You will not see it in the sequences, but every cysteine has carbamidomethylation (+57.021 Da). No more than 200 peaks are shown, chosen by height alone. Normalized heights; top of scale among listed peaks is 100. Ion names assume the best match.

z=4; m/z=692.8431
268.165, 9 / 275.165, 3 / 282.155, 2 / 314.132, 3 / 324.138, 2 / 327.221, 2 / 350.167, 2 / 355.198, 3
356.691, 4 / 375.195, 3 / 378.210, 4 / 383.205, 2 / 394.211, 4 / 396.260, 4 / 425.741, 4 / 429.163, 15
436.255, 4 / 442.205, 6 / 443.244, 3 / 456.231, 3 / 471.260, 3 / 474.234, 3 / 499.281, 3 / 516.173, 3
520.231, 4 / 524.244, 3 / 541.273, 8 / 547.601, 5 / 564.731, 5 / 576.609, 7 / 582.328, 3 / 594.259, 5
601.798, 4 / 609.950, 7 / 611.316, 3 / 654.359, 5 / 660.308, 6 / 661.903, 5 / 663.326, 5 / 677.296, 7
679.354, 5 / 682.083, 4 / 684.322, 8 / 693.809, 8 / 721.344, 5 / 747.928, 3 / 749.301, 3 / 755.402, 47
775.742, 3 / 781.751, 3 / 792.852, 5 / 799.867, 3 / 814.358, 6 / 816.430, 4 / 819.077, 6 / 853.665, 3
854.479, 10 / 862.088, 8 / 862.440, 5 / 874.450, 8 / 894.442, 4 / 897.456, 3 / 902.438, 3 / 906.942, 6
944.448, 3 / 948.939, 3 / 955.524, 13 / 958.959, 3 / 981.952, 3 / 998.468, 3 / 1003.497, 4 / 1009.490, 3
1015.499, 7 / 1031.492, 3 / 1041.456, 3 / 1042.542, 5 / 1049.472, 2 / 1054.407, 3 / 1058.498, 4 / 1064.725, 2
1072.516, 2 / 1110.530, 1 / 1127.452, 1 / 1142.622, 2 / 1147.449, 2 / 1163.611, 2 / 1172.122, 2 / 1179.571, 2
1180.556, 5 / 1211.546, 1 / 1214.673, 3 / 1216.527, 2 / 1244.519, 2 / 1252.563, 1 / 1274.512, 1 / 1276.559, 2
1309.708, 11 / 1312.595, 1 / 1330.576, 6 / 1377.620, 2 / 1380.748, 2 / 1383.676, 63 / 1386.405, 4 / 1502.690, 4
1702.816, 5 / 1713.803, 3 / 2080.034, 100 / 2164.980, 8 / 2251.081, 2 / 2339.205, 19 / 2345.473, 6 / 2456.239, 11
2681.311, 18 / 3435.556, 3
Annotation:
y4	541.273
y5 +L	654.359
y6 +T	755.402
y6²⁺	378.210
y7 +V	854.479
y8 +T	955.524
y9 +S	1042.542
y12 +PAV	1309.708
y14²⁺ +GK	747.928
y22³⁺	819.077
y23³⁺ +E	862.088
y24 +P	2681.311
y24³⁺	894.442
b3 +SPE	314.132
b4 +D	429.163
b8²⁺	442.205
b10 +ED	1127.452
b11 +F	1274.512
b15²⁺	814.358
y4-NH3	524.244
b18-H2O²⁺	948.939
b19-H2O²⁺	998.468
b20-NH3²⁺	1049.472
internal-PAV	268.165
internal-PAVS	355.198
internal-KPAV	396.260
Assignment: SPEDPSRNEDFGKPAVSTVTLEHQK
Posterior probability: 99%
Also possible: nothing close
Modifications: none; Elemental formula: C118H186N34O43; Mass error: +0.7 ppm; Backbone bonds with an ion: 15 of 24; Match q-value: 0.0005; Protein match: Supervillin (SVIL, O95425); Residues the ladder does not order: P5-N8, E9-D10, G12-K13, P14-A15, E22-K25

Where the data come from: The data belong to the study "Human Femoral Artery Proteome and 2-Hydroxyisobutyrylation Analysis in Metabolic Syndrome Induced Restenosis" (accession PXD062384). Species of origin: Homo sapiens. The proteins had been digested by trypsin. Instrument: timsTOF Pro. Multiply charged fragments may be listed at their singly charged m/z, since the data were charge-deconvoluted.